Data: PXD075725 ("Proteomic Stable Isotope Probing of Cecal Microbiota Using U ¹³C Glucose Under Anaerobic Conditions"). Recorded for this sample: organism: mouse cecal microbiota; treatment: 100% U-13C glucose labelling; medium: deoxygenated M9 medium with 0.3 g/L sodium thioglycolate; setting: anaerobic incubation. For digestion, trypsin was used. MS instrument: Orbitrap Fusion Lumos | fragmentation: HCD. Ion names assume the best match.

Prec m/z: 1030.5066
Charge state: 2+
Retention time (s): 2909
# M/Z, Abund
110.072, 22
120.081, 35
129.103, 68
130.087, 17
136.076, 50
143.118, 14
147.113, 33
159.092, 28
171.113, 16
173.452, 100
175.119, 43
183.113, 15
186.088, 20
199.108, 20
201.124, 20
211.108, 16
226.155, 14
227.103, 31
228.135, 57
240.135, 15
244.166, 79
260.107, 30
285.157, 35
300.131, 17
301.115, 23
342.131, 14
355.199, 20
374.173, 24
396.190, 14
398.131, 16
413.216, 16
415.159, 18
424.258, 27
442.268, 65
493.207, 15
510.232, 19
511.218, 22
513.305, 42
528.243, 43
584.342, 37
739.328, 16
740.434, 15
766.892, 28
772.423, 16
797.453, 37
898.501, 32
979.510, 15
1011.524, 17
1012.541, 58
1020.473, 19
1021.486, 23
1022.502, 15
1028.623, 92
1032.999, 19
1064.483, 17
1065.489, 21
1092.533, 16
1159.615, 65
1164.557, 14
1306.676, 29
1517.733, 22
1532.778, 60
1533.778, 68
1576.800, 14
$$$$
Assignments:
  147.113 y1 +K
  244.166 y2 +P
  442.268 y4 +PT
  513.305 y5 +A
  584.342 y6 +A
  740.434 y8 +GV
  797.453 y9 +G
  898.501 y10 +T
  1012.541 y11 +N
  1159.615 y12 +F
  1306.676 y13 +F
  1532.778 y15 +PE
  766.892 y15(2+)
  228.135 b2 +LN
  285.157 b3 +G
  413.216 b4 +Q
  528.243 b5 +D
  129.103 y1-H2O
  130.087 y1-NH3
  226.155 y2-H2O
  424.258 y4-H2O
  211.108 b2-NH3
  396.190 b4-NH3
  510.232 b5-H2O
  511.218 b5-NH3
  143.118 internal VA-CO
  171.113 internal VA
  186.088 internal GQ
  199.108 internal PT
  227.103 internal PE
  240.135 internal AAP
  300.131 internal NGQ
  301.115 internal GQD
  342.131 internal DPE
  374.173 internal PEF
  415.159 internal NGQD
  120.081 Imm-F
  1533.778 y15 M+1
Match: LNGQDPEFFNTGGVAAPTPK
Posterior probability: 0.99
Mods: none | Calculated monoisotopic mass: 2059.0011 Da | Precursor error: -1.2 ppm | Backbone bonds with an ion: 15 of 19 | Measured neutral mass: 2058.999 Da | Order taken from the database: L1-N2, P6-E7, G13-V14, P17-T18